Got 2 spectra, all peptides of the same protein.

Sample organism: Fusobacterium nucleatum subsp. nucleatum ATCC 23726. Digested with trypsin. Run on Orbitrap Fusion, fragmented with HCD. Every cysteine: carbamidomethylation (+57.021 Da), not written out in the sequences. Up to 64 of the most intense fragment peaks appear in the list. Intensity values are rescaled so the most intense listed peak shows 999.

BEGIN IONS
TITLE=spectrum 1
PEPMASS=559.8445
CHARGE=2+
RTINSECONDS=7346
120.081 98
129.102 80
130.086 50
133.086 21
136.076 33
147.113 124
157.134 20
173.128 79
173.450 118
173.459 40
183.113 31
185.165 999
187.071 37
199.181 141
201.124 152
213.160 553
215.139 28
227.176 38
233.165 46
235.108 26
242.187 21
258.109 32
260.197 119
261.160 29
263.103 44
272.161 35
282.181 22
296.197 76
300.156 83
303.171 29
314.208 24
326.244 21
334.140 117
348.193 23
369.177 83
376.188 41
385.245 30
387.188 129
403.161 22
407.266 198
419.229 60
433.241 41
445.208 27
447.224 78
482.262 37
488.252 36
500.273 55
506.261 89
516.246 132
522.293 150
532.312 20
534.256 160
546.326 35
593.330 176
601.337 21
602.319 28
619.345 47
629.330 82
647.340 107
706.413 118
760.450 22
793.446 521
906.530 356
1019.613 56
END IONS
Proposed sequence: VLISLADFIK (0.99)
Peaks accounted for:
120.081	imm(F)
129.102	y1-H2O
130.086	y1-NH3
147.113	y1
173.128	int. IS-CO
183.113	int. IS-H2O
185.165	a2
187.071	int. AD
199.181	int. LI-CO
201.124	int. IS
213.160	b2
227.176	int. LI
233.165	int. FI-CO
235.108	int. DF-CO
242.187	y2-H2O
260.197	y2
261.160	int. FI
263.103	int. DF
272.161	int. SLA
296.197	int. LIS-H2O
300.156	int. LAD
314.208	int. LIS
326.244	b3
334.140	int. ADF
376.188	int. DFI
385.245	int. ISLA
387.188	int. SLAD
407.266	y3
447.224	int. LADF
522.293	y4
593.330	y5
706.413	y6
793.446	y7
906.530	y8
1019.613	y9

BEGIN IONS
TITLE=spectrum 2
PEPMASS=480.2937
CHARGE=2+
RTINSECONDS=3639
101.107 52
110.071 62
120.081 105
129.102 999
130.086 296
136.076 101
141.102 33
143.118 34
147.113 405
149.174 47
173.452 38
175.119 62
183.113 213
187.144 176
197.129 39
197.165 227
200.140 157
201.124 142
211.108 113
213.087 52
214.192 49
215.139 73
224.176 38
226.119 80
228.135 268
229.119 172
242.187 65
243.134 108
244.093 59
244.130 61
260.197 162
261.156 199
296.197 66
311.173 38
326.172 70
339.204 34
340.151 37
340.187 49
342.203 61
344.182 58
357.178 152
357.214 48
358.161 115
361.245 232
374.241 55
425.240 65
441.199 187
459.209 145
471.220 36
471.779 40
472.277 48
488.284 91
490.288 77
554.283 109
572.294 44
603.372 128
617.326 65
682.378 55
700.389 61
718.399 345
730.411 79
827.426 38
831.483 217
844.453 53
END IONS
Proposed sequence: KIDLETLK (0.99)
Peaks accounted for:
101.107	a1
129.102	y1-H2O
130.086	y1-NH3
147.113	y1
214.192	a2
224.176	b2-H2O
242.187	b2
260.197	y2
326.172	int. LET-H2O
339.204	b3-H2O
340.151	int. DLE-H2O
340.187	b3-NH3
342.203	int. IDL
344.182	int. LET
357.214	b3
358.161	int. DLE
361.245	y3
459.209	int. DLET
471.779	precursor-NH3(2+)
472.277	y4-H2O
490.288	y4
603.372	y5
682.378	b6-H2O
700.389	b6
718.399	y6
831.483	y7
Looks chimeric with: LNLENINK, 2+, precursor 479.27. Ions: b2 228.135, y2 261.156, y3 374.241, y4 488.284, y5 617.326, y6 730.411, y7 844.453

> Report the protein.
Polyprenyl synthetase (ispA, D5RBT3).

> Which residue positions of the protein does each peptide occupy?
KIDLETLK (168-175), VLISLADFIK (284-293).

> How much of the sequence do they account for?
Together they cover 18 out of 297 residues (6%).